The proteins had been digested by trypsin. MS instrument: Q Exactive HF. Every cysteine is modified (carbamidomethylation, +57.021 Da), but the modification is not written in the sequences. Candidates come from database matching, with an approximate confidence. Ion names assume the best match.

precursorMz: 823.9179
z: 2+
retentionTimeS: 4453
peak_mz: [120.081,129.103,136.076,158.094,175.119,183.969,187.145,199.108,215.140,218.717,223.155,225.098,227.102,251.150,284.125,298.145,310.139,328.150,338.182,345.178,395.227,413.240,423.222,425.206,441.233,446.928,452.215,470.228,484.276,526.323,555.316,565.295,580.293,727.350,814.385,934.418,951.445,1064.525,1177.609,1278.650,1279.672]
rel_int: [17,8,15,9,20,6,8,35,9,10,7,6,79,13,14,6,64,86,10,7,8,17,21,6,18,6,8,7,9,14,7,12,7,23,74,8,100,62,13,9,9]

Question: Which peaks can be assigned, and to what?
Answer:
- y1 +R, 175.119
- y2 +Y, 338.182
- y5 +FNQ, 727.350
- y6 +S, 814.385
- y7 +H, 951.445
- y8 +L, 1064.525
- y9 +I, 1177.609
- y10 +T, 1278.650
- b5, 470.228
- y1-NH3, 158.094
- y7-NH3, 934.418
- b5-H2O, 452.215
- b6-H2O, 565.295
- TI-CO internal, 187.145
- PE-CO internal, 199.108
- TI internal, 215.140
- LH-CO internal, 223.155
- HS internal, 225.098
- PE internal, 227.102
- LH internal, 251.150
- PET-H2O internal, 310.139
- PET internal, 328.150
- PETI internal, 441.233
- imm(F), 120.081
- imm(Y), 136.076

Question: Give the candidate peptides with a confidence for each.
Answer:
* AAPETILHSFNQYR (99%)

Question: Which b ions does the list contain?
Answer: b5.

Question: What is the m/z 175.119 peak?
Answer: The peak at m/z 175.119 comes from y1, that is, the last residue (R), charge 1+.

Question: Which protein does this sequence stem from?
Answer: RecBCD enzyme subunit RecD (recD, B4F2F6, Proteus mirabilis), residues 455 to 468.